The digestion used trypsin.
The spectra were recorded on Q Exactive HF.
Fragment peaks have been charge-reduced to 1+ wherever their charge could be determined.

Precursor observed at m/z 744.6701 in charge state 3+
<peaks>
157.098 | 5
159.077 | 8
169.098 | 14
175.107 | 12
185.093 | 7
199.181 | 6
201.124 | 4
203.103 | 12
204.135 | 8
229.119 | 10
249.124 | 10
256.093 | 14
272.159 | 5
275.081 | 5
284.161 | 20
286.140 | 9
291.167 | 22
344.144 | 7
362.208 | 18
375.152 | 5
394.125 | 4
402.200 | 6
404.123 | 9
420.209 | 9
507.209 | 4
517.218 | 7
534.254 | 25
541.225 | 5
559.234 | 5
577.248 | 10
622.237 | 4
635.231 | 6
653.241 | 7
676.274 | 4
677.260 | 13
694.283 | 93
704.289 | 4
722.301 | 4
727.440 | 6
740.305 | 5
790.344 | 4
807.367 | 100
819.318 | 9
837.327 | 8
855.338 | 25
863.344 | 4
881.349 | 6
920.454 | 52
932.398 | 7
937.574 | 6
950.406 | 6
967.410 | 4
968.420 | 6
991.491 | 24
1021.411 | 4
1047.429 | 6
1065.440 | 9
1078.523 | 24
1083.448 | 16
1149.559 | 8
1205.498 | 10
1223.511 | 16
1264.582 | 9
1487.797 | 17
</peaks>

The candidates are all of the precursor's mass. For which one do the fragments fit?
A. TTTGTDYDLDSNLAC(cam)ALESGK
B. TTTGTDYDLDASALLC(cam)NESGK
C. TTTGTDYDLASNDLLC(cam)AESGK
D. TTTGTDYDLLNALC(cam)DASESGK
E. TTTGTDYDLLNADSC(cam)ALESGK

B fits best. The b and y ion matches total 11 for A, 17 for B, 9 for C, 9 for D and 9 for E.

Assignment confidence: 99%
Peaks accounted for: y7 (807.367); y6 (694.283); y8 (920.454); b8 (855.338); y5 (534.254); y10 (1078.523); y9 (991.491); y3 (291.167); b10 (1083.448); b12-H2O (1223.511); y6-NH3 (677.260); a2 (175.107); b2 (203.103); b6 (577.248); internal-DL (229.119); b3-H2O (286.140); b10-H2O (1065.440); internal-C(cam)NE (404.123); y12 (1264.582); y4 (420.209); y2 (204.135); b8-H2O (837.327); internal-TG (159.077); y11 (1149.559); b2-H2O (185.093); internal-DLD (344.144); b9-H2O (950.406); b9 (968.420); y4-H2O (402.200); b6-H2O (559.234); internal-TGTD (375.152); internal-C(cam)N (275.081); b7 (740.305); internal-SAL (272.159); b7-H2O (722.301); internal-DYDL (507.209); y7-NH3 (790.344); internal-DYD (394.125); y6-H2O (676.274); internal-DL-CO (201.124)